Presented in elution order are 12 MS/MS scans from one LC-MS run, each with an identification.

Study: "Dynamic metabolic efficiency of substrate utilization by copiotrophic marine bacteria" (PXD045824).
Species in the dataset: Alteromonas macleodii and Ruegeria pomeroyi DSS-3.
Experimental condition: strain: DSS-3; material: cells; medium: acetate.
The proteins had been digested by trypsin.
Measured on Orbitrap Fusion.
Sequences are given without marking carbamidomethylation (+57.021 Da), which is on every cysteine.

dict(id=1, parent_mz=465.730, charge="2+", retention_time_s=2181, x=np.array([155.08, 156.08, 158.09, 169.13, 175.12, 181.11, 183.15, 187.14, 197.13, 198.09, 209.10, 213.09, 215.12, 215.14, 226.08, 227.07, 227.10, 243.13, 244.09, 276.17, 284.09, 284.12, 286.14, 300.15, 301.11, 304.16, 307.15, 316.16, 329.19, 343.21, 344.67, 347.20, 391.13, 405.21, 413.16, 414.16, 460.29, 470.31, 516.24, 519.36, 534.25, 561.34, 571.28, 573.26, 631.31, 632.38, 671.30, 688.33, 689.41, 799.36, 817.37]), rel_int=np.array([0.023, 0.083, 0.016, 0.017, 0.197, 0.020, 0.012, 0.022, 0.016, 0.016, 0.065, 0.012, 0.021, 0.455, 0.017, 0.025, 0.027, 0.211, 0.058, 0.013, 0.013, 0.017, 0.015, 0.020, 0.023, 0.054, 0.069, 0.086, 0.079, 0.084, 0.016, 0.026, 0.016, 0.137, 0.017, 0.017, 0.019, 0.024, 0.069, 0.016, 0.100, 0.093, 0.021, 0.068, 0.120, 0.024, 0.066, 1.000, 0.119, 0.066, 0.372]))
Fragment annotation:
ion	m/z
y1	175.12
y2	304.16
y3	405.21
y4	534.25
y5	631.31
y5²⁺	316.16
y6	688.33
y6²⁺	344.67
y7	817.37
b2	243.13
b3	300.15
y1-NH3	158.09
y4-H2O	516.24
y5-H2O²⁺	307.15
y6-NH3	671.30
y7-H2O	799.36
a2	215.14
int. GP	155.08
int. PE	227.10
int. EGP	284.12
Leading candidate: IEGPETER
Estimated probability: 99%

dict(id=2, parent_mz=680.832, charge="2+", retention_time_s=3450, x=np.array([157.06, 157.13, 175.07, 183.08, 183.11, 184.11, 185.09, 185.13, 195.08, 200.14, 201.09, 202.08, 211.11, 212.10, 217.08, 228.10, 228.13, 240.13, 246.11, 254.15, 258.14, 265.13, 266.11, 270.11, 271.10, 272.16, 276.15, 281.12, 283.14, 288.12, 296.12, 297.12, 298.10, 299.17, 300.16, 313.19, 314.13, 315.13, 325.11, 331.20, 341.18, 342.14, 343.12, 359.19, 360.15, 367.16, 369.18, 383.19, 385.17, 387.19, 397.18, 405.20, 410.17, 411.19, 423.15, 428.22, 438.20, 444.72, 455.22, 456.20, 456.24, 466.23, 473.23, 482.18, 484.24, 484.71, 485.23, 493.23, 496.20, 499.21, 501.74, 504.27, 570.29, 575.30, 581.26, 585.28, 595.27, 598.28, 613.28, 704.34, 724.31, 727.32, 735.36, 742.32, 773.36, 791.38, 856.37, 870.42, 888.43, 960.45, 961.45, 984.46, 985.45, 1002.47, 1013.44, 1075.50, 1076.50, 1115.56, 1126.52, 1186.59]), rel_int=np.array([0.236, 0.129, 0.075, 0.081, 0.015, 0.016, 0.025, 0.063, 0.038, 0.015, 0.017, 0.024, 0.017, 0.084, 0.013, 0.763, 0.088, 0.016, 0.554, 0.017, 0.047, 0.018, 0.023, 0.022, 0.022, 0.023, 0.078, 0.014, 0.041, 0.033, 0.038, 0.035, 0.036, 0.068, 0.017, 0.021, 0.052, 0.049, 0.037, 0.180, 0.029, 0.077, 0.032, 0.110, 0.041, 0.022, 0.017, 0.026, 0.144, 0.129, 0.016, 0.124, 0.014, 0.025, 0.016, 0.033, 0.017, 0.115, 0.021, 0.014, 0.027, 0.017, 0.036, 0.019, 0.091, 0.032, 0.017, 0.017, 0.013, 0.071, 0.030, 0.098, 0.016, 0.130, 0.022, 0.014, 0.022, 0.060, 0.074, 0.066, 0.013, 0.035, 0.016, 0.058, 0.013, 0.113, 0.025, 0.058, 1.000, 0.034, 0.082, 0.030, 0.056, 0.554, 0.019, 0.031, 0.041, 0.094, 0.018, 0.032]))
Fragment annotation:
ion	m/z
y2	276.15
y3	405.20
y4	504.27
y5	575.30
y6	704.34
y7	791.38
y8	888.43
y8²⁺	444.72
y9	1002.47
y9²⁺	501.74
y10	1115.56
y11	1186.59
b2	175.07
b3	246.11
b4	359.19
b5	473.23
b6	570.29
y2-H2O	258.14
y3-H2O	387.19
y7-H2O	773.36
y8-H2O	870.42
y9-H2O	984.46
y9-NH3	985.45
y9-NH3²⁺	493.23
y11-NH3²⁺	585.28
b2-H2O	157.06
b3-H2O	228.10
b4-H2O	341.18
b5-H2O	455.22
a4	331.20
int. AI-CO	157.13
int. EA-H2O	183.08
int. NP-CO	184.11
int. PS	185.09
int. AI	185.13
int. EA	201.09
int. NP	212.10
int. SE	217.08
int. SAI-H2O	254.15
int. SEA-H2O	270.11
int. SAI	272.16
int. SEA	288.12
int. PSE-H2O	296.12
int. AIN	299.17
int. EAV	300.16
int. PSE	314.13
int. PSEA	385.17
int. PSEAV	484.24
int. PSEAVE	613.28
Leading candidate: SSAINPSEAVEEK
Estimated probability: 99%

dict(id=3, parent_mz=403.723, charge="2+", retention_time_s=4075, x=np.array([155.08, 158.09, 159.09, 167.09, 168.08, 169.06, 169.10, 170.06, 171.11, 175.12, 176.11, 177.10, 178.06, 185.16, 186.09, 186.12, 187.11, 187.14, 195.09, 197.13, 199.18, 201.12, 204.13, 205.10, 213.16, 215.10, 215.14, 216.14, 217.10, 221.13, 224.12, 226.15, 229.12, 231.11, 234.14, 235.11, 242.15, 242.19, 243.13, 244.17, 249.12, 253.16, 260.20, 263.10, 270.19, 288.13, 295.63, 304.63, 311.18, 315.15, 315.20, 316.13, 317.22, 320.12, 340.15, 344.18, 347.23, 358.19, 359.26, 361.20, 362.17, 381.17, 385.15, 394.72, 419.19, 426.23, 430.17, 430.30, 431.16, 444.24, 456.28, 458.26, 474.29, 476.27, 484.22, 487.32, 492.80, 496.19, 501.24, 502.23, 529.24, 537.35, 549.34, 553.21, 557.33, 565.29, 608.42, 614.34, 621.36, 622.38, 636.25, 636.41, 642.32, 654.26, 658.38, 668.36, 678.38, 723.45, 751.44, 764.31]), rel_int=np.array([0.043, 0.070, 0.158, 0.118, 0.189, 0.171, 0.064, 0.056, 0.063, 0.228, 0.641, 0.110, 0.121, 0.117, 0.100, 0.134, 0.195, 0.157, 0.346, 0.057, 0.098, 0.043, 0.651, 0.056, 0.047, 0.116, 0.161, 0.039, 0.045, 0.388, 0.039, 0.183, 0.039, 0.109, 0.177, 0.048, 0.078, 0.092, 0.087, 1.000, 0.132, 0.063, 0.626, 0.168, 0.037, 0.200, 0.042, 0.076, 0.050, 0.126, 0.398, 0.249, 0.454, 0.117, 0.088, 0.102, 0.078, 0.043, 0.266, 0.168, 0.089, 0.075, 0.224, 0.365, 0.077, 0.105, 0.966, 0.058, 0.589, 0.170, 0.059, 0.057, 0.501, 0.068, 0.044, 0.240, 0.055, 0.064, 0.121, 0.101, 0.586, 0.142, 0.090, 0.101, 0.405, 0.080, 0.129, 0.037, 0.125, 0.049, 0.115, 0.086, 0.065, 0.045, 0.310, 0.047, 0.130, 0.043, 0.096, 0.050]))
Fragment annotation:
ion	m/z
y2	260.20
y3	359.26
y4	474.29
y5	621.36
y5²⁺	311.18
y6	678.38
y2-H2O	242.19
y4-H2O	456.28
b2-H2O	168.08
b2-NH3	169.06
b3-H2O	315.15
b3-NH3	316.13
b4-H2O	430.17
b4-NH3	431.16
b5-H2O	529.24
b6-H2O	642.32
a2	158.09
prec-H2O²⁺	394.72
int. GFD	320.12
int. FDV	362.17
int. GFDV	419.19
Leading candidate: QGFDVIK
Estimated probability: 99%
Further peaks fit a co-eluting peptide: GHWDGTAGIIGK, charge 3, m/z 404.54; its peaks: b2 195.09, y2 204.13, y3 317.22, b3 381.17, y4 430.30, y5 487.32, b4 496.19, b5 553.21, b6 654.26

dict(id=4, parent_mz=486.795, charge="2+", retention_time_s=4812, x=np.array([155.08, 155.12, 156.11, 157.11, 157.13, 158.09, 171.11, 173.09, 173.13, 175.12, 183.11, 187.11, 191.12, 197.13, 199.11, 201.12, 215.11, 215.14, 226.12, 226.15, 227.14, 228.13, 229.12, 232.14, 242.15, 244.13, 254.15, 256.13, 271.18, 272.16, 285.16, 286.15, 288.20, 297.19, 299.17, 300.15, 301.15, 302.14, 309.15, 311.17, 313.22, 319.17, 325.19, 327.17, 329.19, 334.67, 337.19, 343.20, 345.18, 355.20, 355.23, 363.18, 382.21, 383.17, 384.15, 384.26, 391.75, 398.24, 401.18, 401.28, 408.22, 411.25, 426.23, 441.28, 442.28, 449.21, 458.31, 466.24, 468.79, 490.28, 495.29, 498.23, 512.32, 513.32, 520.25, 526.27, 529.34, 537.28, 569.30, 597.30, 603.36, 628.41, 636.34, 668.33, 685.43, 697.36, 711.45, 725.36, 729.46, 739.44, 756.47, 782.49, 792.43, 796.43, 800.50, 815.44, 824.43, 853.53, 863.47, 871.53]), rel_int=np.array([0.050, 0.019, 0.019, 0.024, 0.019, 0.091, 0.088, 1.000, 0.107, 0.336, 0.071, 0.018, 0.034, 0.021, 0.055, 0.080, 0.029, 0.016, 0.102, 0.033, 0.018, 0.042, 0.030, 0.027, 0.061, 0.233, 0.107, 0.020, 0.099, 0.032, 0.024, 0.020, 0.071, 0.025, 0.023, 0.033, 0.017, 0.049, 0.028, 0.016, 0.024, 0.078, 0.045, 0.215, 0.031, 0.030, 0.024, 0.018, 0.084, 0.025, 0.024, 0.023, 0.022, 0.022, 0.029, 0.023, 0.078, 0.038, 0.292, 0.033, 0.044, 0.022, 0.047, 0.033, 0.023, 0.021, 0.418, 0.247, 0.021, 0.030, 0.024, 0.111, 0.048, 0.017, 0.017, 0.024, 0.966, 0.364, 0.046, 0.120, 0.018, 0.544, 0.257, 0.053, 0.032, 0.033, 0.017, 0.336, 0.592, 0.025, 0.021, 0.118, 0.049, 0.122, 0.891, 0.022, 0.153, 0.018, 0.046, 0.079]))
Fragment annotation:
ion	m/z
y1	175.12
y2	288.20
y3	401.28
y4	458.31
y5	529.34
y6	628.41
y7	729.46
y8	800.50
y9	871.53
b2	173.09
b3	244.13
b4	345.18
y1-H2O	157.11
y1-NH3	158.09
y2-NH3	271.18
y3-NH3	384.26
y4-NH3	441.28
y5-NH3	512.32
y7-H2O	711.45
y8-H2O	782.49
y8-H2O²⁺	391.75
y9-H2O	853.53
b2-H2O	155.08
b3-H2O	226.12
b4-H2O	327.17
b5-H2O	426.23
int. VA	171.11
int. TV-CO	173.13
int. TV-H2O	183.11
int. TV	201.12
int. VAG	228.13
int. AGL	242.15
int. AATV	343.20
int. AGLL	355.23
Leading candidate: TAATVAGLLR
Estimated probability: 99%
Further peaks fit a co-eluting peptide: REDPVAGVVAFSGR, charge 3, m/z 487.26; its peaks: y2 232.14, b2 286.15, y3 319.17, b3 401.18, y4 466.24, b4 498.23, y5 537.28, b5 597.30, y6 636.34, b6 668.33, b7 725.36, y8 792.43, b8 824.43, y9 863.47

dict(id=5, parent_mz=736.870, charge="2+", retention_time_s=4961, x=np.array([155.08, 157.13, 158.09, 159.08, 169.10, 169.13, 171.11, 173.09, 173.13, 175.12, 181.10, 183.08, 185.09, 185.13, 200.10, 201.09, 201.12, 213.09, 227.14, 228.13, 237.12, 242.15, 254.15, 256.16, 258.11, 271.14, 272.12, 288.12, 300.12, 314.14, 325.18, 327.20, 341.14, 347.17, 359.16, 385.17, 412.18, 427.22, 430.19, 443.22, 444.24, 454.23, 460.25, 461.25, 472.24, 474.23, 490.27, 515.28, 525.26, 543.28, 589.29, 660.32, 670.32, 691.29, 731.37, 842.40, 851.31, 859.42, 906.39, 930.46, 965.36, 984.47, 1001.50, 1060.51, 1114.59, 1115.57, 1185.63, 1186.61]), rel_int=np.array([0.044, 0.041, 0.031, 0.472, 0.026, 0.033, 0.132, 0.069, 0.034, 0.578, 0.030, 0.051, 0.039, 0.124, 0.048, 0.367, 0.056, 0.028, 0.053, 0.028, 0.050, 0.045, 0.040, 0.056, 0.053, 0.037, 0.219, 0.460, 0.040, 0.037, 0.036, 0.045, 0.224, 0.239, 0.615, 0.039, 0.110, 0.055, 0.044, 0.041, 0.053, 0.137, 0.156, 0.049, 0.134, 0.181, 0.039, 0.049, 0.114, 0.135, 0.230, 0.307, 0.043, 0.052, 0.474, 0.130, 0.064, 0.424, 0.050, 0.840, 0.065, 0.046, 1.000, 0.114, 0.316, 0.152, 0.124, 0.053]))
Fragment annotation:
ion	m/z
y1	175.12
y3	347.17
y4	460.25
y5	589.29
y7	731.37
y8	859.42
y9	930.46
y10	1001.50
y11	1114.59
y12	1185.63
b2	159.08
b3	288.12
b4	359.16
b5	472.24
b6	543.28
y1-NH3	158.09
y4-NH3	443.22
y8-NH3	842.40
y10-NH3	984.47
b4-H2O	341.14
b5-H2O	454.23
b6-H2O	525.26
int. AL-CO	157.13
int. IG	171.11
int. AE-CO	173.09
int. AE-H2O	183.08
int. AL	185.13
int. AQ	200.10
int. AE	201.09
int. ALA	256.16
int. AAQ	271.14
int. AEA	272.12
int. ALAA	327.20
Leading candidate: SAEALAAQAAEIGDR
Estimated probability: 99%

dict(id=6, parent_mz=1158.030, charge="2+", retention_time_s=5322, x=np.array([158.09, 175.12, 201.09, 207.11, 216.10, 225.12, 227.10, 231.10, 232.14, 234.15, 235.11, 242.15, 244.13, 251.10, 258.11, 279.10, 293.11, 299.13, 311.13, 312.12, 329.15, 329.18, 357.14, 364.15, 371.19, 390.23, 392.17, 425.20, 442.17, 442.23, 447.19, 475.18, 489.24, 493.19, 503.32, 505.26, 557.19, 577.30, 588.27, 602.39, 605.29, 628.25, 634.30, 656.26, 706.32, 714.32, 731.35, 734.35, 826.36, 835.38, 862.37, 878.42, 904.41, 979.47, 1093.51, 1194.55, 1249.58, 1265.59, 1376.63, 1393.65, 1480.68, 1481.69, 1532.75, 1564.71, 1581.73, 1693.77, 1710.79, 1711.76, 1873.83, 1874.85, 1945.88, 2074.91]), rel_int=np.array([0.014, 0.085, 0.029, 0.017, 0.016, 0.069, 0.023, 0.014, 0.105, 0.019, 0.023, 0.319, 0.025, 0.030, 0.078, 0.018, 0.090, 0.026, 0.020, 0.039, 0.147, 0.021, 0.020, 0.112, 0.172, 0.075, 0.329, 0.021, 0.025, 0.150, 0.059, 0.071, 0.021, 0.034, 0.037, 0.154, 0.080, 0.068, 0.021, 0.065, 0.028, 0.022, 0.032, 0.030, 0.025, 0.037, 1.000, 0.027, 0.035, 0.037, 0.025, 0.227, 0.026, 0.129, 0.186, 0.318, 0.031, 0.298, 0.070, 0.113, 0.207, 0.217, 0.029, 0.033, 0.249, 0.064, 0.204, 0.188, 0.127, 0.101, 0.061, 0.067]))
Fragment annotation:
ion	m/z
y1	175.12
y2	232.14
y3	392.17
y4	505.26
y5	634.30
y6	731.35
y7	878.42
y8	979.47
y9	1093.51
y10	1194.55
y11	1265.59
y12	1393.65
y13	1480.68
y14	1581.73
y15	1710.79
y16	1873.83
b2	242.15
b3	371.19
b4	442.23
b5	605.29
b7	835.38
y1-NH3	158.09
y6-NH3	714.32
y12-NH3	1376.63
y14-NH3	1564.71
b2-NH3	225.12
b4-NH3	425.20
b5-NH3	588.27
b8-H2O	904.41
a5	577.30
int. EA	201.09
int. AY-CO	207.11
int. SQ	216.10
int. PE	227.10
int. ET	231.10
int. AY	235.11
int. QE	258.11
int. YE	293.11
int. QEA-H2O	311.13
int. QEA	329.15
int. EAY	364.15
int. EAYE	493.19
y13 iso1	1481.69
Leading candidate: LQEAYETSQATNTFPEICGR
Estimated probability: 99%

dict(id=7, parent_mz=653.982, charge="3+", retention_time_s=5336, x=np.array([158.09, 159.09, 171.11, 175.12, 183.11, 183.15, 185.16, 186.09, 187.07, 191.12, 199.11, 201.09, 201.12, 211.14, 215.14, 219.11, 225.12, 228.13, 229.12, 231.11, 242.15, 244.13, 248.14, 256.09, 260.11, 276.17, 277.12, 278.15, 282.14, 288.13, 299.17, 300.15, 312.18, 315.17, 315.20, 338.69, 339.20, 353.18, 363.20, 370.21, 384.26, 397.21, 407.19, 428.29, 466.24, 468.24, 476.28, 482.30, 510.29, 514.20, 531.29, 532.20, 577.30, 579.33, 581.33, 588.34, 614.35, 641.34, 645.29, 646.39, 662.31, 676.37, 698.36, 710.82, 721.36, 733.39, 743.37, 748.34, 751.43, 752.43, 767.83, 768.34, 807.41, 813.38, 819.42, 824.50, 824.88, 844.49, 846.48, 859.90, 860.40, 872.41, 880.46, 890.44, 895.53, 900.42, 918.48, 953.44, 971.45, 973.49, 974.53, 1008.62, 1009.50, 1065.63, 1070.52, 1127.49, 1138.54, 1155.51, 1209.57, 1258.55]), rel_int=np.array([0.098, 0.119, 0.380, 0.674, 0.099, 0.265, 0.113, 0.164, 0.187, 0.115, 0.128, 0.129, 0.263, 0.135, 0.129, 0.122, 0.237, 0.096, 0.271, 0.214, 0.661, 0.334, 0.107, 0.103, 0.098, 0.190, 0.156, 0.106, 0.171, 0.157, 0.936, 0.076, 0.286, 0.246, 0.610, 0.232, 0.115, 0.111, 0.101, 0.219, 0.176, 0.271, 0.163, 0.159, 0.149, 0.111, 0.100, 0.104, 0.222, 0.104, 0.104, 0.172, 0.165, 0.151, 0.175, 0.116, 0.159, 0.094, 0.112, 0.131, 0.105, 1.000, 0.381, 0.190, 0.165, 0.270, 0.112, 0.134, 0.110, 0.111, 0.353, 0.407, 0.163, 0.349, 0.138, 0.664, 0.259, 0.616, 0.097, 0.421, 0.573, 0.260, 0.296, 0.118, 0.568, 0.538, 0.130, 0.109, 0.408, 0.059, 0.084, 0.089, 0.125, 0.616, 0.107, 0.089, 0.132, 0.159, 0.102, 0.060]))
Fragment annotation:
ion	m/z
y1	175.12
y2	312.18
y5	641.34
y6	698.36
y7	813.38
y7²⁺	407.19
y8	900.42
y9	971.45
y10	1070.52
b6	662.31
b8	890.44
y1-NH3	158.09
y9-H2O	953.44
b5-NH3	532.20
b6-NH3	645.29
b7-H2O	743.37
b8-H2O	872.41
a2	248.14
Leading candidate: QFGDTLVEVASDGSIEHR
Estimated probability: 99%
Further peaks fit a co-eluting peptide: IQGIAPLGEIPAK, charge 2, m/z 653.89; its peaks: b2 242.15, b3 299.17, y3 315.20, y4 428.29, y6 614.35, y9 895.53, y11 1065.63

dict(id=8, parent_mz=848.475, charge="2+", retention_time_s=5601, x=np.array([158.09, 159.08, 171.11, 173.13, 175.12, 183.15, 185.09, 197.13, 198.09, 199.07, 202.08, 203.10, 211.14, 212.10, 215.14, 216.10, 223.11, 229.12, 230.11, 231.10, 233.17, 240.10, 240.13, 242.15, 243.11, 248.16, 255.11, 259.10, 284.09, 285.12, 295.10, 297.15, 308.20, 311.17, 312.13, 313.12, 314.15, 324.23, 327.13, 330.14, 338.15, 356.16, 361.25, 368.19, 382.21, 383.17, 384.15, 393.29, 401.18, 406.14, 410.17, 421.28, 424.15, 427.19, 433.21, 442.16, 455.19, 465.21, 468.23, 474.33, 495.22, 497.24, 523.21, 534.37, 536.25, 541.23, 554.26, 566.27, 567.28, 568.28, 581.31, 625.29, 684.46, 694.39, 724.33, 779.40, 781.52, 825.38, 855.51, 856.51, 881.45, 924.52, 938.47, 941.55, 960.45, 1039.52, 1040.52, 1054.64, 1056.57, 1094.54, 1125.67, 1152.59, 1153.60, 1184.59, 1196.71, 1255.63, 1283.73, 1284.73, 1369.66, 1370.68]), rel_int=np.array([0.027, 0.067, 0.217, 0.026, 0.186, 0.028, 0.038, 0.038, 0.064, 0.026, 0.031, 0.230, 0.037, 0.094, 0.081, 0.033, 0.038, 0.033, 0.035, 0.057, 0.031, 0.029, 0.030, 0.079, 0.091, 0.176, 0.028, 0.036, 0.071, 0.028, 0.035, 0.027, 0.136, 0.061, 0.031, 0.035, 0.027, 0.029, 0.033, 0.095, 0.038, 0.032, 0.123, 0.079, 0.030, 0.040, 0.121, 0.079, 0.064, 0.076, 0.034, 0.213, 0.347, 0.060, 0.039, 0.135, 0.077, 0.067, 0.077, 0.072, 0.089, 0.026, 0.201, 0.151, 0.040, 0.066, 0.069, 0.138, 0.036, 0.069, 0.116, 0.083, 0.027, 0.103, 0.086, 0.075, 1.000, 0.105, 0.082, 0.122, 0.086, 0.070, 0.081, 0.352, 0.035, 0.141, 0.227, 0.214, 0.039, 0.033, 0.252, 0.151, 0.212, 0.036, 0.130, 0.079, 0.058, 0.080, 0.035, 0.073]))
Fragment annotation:
ion	m/z
y2	248.16
y3	361.25
y4	474.33
y6	684.46
y7	781.52
y8	941.55
y9	1054.64
y10	1125.67
y11	1196.71
y12	1283.73
b2	171.11
b3	242.15
y8-NH3	924.52
b7-NH3	554.26
b8-NH3	625.29
int. SAA-H2O	212.10
int. SAA	230.11
int. AGN	243.11
int. GNS	259.10
int. PPL	308.20
int. PLI	324.23
int. AGNS	330.14
int. PPLI	421.28
int. LCPP	468.23
int. PPLII	534.37
y12 iso1	1284.73
Leading candidate: AVAGNSAALCPPLIITK
Estimated probability: 99%

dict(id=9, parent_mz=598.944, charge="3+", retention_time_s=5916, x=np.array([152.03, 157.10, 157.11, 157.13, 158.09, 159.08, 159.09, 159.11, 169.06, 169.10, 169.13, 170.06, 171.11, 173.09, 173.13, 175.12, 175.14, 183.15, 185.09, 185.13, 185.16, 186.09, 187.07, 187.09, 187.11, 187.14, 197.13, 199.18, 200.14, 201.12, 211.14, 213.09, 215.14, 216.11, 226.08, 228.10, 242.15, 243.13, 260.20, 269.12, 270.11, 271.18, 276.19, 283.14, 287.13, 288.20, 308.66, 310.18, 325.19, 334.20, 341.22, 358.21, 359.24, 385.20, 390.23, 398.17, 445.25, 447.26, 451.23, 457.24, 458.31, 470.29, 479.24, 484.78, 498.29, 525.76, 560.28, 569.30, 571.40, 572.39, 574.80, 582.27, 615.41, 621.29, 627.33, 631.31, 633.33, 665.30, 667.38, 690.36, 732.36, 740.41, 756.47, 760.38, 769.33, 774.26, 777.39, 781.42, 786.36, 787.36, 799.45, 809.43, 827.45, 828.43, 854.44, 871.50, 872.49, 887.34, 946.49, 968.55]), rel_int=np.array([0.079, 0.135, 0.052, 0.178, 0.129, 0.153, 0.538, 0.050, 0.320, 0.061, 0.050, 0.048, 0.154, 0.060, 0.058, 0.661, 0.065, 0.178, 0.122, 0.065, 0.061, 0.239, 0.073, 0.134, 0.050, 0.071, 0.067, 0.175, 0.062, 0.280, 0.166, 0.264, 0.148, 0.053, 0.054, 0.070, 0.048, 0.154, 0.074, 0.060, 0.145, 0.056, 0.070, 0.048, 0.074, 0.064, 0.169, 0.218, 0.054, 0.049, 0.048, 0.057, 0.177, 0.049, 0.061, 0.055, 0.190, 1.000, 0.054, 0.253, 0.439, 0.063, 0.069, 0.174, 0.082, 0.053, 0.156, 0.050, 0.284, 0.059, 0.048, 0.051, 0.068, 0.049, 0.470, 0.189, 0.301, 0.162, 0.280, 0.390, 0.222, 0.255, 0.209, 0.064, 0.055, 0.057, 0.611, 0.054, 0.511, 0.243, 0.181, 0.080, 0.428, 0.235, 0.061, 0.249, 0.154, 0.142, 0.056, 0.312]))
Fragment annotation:
ion	m/z
y1	175.12
y3	451.23
y4	582.27
y6	786.36
b5	479.24
b7	665.30
y1-H2O	157.11
y1-NH3	158.09
y2-NH3	287.13
y6-NH3	769.33
y11-H2O²⁺	621.29
Leading candidate: HGGNLGETGSVGFMFER
Estimated probability: 90%

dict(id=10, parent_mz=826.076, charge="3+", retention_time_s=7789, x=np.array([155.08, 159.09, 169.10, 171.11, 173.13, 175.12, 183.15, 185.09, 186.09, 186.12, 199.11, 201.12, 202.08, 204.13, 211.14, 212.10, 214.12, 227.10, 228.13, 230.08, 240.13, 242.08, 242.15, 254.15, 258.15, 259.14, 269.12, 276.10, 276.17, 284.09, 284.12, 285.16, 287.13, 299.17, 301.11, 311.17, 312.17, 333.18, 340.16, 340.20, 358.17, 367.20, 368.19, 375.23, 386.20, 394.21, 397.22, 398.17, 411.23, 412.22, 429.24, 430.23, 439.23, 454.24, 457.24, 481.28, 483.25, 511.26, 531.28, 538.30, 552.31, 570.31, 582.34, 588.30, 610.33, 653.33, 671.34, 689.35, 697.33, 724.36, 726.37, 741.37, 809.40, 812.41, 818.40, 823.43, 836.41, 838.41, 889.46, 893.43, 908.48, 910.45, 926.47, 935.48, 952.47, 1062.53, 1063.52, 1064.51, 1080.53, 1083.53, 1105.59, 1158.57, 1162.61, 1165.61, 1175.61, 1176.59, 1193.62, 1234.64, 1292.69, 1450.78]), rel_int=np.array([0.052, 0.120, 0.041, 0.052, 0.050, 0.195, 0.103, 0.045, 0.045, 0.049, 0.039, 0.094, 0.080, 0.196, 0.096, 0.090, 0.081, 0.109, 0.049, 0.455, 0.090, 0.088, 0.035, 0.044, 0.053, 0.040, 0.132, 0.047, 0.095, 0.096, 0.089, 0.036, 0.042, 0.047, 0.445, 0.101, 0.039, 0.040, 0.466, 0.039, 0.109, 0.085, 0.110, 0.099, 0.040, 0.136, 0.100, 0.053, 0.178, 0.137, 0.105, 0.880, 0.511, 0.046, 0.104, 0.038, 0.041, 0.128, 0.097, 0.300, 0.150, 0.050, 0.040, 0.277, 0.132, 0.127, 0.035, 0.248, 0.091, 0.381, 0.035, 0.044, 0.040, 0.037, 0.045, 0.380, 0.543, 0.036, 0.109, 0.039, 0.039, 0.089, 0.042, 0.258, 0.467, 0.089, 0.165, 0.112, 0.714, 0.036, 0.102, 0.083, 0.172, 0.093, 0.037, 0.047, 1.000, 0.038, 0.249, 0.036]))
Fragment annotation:
ion	m/z
y2	204.13
y3	333.18
y4	430.23
y5	531.28
y6	588.30
y7	689.35
y8	836.41
y9	935.48
y11	1105.59
y12	1162.61
b2	230.08
b3	301.11
b4	398.17
b5	511.26
b6	697.33
b9	910.45
y2-H2O	186.12
y4-H2O	412.22
y7-H2O	671.34
y8-H2O	818.40
b3-NH3	284.09
b9-NH3	893.43
a2	202.08
a5	483.25
int. AGG	186.09
int. GGV	214.12
int. GGL	228.13
int. DAP	284.12
int. TAGG	287.13
int. AGGL	299.17
int. PLW	397.22
int. PLWGGV	610.33
imm W	159.09
Leading candidate: NDAPLWGGVMTTAGGLVFTGTPEGK
Estimated probability: 99%

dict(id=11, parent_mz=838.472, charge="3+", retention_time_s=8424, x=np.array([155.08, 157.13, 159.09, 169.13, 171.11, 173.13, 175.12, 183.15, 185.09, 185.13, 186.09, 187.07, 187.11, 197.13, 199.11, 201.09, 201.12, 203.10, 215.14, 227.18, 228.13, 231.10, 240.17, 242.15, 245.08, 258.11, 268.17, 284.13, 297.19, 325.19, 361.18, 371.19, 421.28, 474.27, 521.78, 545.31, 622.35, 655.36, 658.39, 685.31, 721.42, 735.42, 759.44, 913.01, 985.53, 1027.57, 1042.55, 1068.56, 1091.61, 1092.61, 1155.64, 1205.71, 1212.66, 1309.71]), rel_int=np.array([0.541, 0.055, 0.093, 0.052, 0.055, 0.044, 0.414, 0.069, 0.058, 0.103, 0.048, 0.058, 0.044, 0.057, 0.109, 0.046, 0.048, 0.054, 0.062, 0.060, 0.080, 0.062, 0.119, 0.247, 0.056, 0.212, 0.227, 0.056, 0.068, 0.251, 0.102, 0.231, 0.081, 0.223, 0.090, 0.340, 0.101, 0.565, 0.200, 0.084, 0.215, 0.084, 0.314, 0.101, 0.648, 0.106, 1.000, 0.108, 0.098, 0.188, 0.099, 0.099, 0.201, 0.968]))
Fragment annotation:
ion	m/z
y1	175.12
y3	361.18
y4	474.27
y5	545.31
y6	658.39
y7	759.44
y9	985.53
y10	1042.55
y10²⁺	521.78
y11	1155.64
y12	1212.66
y13	1309.71
y13²⁺	655.36
b7	622.35
b8	721.42
b11	1091.61
int. GP	155.08
int. LA-CO	157.13
int. GI	171.11
int. LA	185.13
int. AD	187.07
int. TL-H2O	197.13
int. ET-CO	203.10
int. TL	215.14
int. IL	227.18
int. GIG	228.13
int. ET	231.10
int. LQ	242.15
int. QE	258.11
int. LPG	268.17
int. GPE	284.13
int. PGIG	325.19
int. LQE	371.19
int. PPIL	421.28
Leading candidate: GSGPPILVLQELPGIGPETLALADR
Estimated probability: 99%

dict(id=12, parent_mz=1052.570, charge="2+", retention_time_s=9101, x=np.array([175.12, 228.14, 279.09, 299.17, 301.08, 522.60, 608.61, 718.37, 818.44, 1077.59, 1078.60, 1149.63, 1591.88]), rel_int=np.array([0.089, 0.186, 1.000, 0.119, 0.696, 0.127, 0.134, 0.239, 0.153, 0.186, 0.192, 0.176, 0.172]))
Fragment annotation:
ion	m/z
y1	175.12
y6	718.37
y9	1077.59
b2	228.14
b3	299.17
y9 iso1	1078.60
Leading candidate: LNASQSLELAFLVAEELTR
Estimated probability: 90%